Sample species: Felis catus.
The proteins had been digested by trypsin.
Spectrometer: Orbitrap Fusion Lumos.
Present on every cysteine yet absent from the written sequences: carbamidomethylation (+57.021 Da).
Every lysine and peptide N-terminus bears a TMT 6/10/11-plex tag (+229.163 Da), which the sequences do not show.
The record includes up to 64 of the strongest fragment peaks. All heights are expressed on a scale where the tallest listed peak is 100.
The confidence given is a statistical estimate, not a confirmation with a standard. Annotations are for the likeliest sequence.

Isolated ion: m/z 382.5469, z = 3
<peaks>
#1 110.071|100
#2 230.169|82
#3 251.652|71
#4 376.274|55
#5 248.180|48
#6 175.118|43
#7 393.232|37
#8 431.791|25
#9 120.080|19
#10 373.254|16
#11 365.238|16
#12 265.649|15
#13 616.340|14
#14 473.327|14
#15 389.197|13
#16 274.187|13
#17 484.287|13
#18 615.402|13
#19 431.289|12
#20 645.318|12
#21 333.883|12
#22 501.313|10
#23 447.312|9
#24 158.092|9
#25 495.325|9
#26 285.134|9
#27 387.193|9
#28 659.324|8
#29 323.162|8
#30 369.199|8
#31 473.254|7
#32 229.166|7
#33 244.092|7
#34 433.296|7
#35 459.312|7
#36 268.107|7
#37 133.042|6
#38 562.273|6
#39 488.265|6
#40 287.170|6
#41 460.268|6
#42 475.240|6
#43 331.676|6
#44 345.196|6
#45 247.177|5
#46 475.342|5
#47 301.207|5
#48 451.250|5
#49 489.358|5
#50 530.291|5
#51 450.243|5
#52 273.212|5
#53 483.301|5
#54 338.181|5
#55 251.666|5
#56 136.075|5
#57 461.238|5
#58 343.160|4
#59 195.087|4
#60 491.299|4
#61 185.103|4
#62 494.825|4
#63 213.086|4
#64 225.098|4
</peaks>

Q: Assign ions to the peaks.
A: y1 +R 175.118; y2 +V 274.187; y3 +V 373.254; y4 +Q 501.313; y5 +D 616.340; b1 +Y 393.232; b2 +H 530.291; b2^2 265.649; b3 +D 645.318; b3^2 323.162; b4^2 +Q 387.193; y1-17 158.092; y4-18 483.301; y4-17 484.287; a1 365.238; int(DQV) 343.160; imm. H 110.071; imm. Y 136.075; intact tag 230.169

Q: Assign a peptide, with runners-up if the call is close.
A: YHDQVVR, 99%

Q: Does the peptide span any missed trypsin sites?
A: No, none.

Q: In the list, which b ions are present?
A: b1, b2, b3 and b4.